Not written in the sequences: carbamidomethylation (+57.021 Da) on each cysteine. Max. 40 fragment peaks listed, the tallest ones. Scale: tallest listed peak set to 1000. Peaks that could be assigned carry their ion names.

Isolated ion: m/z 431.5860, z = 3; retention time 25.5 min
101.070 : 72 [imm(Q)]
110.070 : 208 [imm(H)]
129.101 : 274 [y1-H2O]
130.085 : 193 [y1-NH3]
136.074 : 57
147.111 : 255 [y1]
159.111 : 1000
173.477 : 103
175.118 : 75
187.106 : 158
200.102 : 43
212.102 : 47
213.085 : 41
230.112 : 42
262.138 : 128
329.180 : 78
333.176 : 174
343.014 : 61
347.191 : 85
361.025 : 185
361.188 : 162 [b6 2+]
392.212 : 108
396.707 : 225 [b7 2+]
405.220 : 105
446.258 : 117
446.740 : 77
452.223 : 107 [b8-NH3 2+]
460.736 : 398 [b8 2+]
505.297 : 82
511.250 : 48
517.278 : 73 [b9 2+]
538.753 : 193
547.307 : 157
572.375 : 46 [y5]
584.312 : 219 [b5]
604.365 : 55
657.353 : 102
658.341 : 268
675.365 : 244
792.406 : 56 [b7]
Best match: RLEANHAQLIK
Probability: 0.99
Modified residues: none
Elemental formula: C56H97N19O16
Calculated mass: 1291.7361 Da
Error: +0.1 ppm
Protein's organism: Labeo rohita
Order not shown by the fragments: R1-N5

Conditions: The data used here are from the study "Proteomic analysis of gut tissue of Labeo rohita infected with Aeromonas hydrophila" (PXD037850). Sample organism: Labeo rohita. Sample details: material: intestine tissue; treatment: vehicle (PBS injection); time: 48 hours post infection. Proteins were subjected to digestion with trypsin. The instrument in this experiment was Orbitrap Fusion; ions were fragmented by HCD.